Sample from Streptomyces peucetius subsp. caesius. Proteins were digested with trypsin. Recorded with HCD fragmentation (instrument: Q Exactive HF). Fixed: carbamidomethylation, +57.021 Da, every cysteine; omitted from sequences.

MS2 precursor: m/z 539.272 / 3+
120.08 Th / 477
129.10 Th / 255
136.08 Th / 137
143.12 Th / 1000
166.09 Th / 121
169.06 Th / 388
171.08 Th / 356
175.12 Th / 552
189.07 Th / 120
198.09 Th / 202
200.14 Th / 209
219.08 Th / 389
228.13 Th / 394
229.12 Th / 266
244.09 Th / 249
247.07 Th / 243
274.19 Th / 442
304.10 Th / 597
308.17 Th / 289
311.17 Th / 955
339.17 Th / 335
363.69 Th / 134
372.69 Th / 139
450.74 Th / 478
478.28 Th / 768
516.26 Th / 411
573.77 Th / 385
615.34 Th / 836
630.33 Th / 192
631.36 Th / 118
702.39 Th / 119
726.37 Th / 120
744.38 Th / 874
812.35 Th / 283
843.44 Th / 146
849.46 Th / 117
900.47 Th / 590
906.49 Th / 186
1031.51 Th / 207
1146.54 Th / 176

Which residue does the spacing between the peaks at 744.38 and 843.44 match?
Here the gap is 99.06, a match for valine (V) with its residue mass of 99.07.

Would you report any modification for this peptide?
No, none to report.

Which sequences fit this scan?
EGGLIDMGVEHGFVR (prob. 0.99)

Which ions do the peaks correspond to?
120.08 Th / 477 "immonium F"
129.10 Th / 255 "?"
136.08 Th / 137 "?"
143.12 Th / 1000 "?"
166.09 Th / 121 "?"
169.06 Th / 388 "b2-H2O"
171.08 Th / 356 "?"
175.12 Th / 552 "y1"
189.07 Th / 120 "MG internal"
198.09 Th / 202 "?"
200.14 Th / 209 "?"
219.08 Th / 389 "DM-CO internal"
228.13 Th / 394 "GGL internal"
229.12 Th / 266 "ID internal"
244.09 Th / 249 "b3"
247.07 Th / 243 "DM internal"
274.19 Th / 442 "y2"
304.10 Th / 597 "DMG internal"
308.17 Th / 289 "y5++"
311.17 Th / 955 "?"
339.17 Th / 335 "b4-H2O"
363.69 Th / 134 "y6-H2O++"
372.69 Th / 139 "y6++"
450.74 Th / 478 "y8++"
478.28 Th / 768 "y4"
516.26 Th / 411 "y9++"
573.77 Th / 385 "y10++"
615.34 Th / 836 "y5"
630.33 Th / 192 "?"
631.36 Th / 118 "?"
702.39 Th / 119 "?"
726.37 Th / 120 "y6-H2O"
744.38 Th / 874 "y6"
812.35 Th / 283 "?"
843.44 Th / 146 "y7"
849.46 Th / 117 "?"
900.47 Th / 590 "y8"
906.49 Th / 186 "?"
1031.51 Th / 207 "y9"
1146.54 Th / 176 "y10"

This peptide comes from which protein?
Protein RecA (recA, A0ABY6IDK2), residues 271 to 285.